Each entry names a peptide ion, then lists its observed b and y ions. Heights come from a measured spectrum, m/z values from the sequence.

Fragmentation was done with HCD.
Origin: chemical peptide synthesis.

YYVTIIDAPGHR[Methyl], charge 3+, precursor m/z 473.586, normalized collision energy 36
189.135 619 y1
240.638 350 y4^2
276.156 190 y5^2
326.194 40 y2
327.134 450 b2
383.215 310 y3
390.212 30 y7^2
426.202 40 b3
480.268 969 y4
527.250 30 b4
551.305 999 y5
666.332 899 y6
779.416 709 y7
892.500 150 y8
993.548 130 y9

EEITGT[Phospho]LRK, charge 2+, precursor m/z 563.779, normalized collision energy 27
147.113 200 y1
259.092 999 b2
303.214 90 y2
372.177 210 b3
378.194 220 y6^2
416.298 200 y3
434.736 500 y7^2
473.224 90 b4
499.258 70 y8^2
654.333 400 y5
755.381 879 y6
868.465 450 y7
980.445 60 b8

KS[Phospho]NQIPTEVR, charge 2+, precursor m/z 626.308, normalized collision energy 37
175.119 160 y1
274.187 330 y2
296.101 30 b2
301.169 20 y5^2
403.230 20 y3
504.278 40 y4
601.330 999 y5
714.414 200 y6
842.473 100 y7
956.516 340 y8
1123.514 10 y9

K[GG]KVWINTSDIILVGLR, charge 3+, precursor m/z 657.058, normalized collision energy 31
175.119 120 y1
288.203 60 y2
345.224 410 y3
371.240 190 b2
442.261 50 b6^2
444.293 579 y4
470.309 80 b3
492.785 90 b7^2
536.301 40 b8^2
557.377 999 y5
593.814 430 b9^2
650.356 180 b10^2
656.388 150 b4
657.393 300 y12^2
670.461 979 y6
706.898 90 b11^2
763.440 40 b12^2
769.472 260 b5
783.545 320 y7
883.515 150 b6
898.572 480 y8
984.562 50 b7
985.604 420 y9
1086.652 130 y10
1186.621 220 b9
1200.695 80 y11
1299.706 50 b10

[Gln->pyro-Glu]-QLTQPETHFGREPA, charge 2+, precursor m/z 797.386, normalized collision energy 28
187.108 210 y2
225.123 30 b2
316.150 10 y3
326.171 200 b3
407.204 50 y7^2
454.230 150 b4
457.728 90 y8^2
472.251 40 y4
522.249 20 y9^2
529.273 310 y5
533.254 20 b9^2
551.282 30 b5
561.764 60 b10^2
570.775 979 y10^2
634.805 40 y11^2
639.815 70 b11^2
676.341 340 y6
680.325 20 b6
685.328 80 y12^2
704.336 390 b12^2
752.863 60 b13^2
781.373 30 b7
813.400 340 y7
914.448 260 y8
918.432 110 b8
1043.490 80 y9
1065.500 110 b9
1122.521 60 b10
1140.543 999 y10
1268.602 20 y11
1278.623 30 b11
1407.665 100 b12

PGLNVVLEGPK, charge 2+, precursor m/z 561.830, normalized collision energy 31
147.113 20 y1
155.081 709 b2
244.166 90 y2
268.166 360 b3
301.187 440 y3
382.208 300 b4
430.230 180 y4
481.277 270 b5
484.792 10 y9^2
543.314 370 y5
580.345 100 b6
642.382 909 y6
693.429 40 b7
741.451 480 y7
822.472 60 b8
855.493 949 y8
879.493 30 b9
968.578 400 y9
1025.599 999 y10

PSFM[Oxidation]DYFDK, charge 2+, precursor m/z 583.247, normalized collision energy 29
147.113 529 y1
185.092 549 b2
262.140 440 y2
332.160 80 b3
409.208 270 y3
479.196 160 b4
572.271 440 y4
594.223 290 b5
687.298 300 y5
834.334 330 y6
981.402 569 y7
1019.382 100 b8
1068.434 999 y8

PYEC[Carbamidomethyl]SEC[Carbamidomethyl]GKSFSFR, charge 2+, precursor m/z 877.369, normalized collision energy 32
175.119 270 y1
261.123 939 b2
322.187 130 y2
390.166 819 b3
409.219 290 y3
550.197 190 b4
556.288 280 y4
602.774 90 y10^2
643.320 799 y5
682.790 529 y11^2
747.311 659 y12^2
766.271 110 b6
771.415 220 y6
828.436 649 y7
828.843 809 y13^2
988.467 929 y8
1117.510 539 y9
1204.542 989 y10
1364.572 999 y11
1493.615 759 y12

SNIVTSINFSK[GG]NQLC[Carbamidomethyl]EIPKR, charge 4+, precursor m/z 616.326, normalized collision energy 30
175.119 70 y1
202.082 999 b2
315.166 300 b3
400.267 400 y3
401.716 50 y6^2
414.235 40 b4
458.258 50 y7^2
513.351 90 y4
515.282 20 b5
545.287 40 y12^3
579.308 90 y9^2
583.302 70 y13^3
620.996 80 y14^3
642.393 120 y5
650.007 90 y15^3
683.690 190 y16^3
700.377 100 y10^2
716.713 80 y17^3
743.893 330 y11^2
802.424 280 y6
817.428 320 y12^2
874.449 559 y13^2
915.508 100 y7
930.991 150 y14^2
974.507 290 y15^2
1025.031 280 y16^2
1043.567 30 y8
1074.565 20 y17^2
1157.609 60 y9
1486.779 20 y11

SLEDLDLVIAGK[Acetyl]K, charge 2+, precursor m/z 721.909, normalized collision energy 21
147.113 190 y1
201.123 490 b2
317.218 70 y2
330.166 220 b3
374.240 559 y3
445.193 290 b4
445.277 749 y4
558.277 320 b5
558.361 879 y5
621.851 480 y11^2
657.429 659 y6
673.304 290 b6
678.393 70 y12^2
770.513 440 y7
786.388 280 b7
885.540 999 y8
1069.578 190 b10
1113.651 579 y10
1126.599 30 b11
1242.694 659 y11
1296.705 140 b12

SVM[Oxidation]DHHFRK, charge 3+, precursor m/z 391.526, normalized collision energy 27
147.113 20 y1
187.108 120 b2
294.174 70 y4^2
303.214 20 y2
362.704 270 y5^2
420.217 90 y6^2
450.282 90 y3
493.735 999 y7^2
543.269 170 y8^2
587.341 130 y4
724.400 30 y5
839.427 20 y6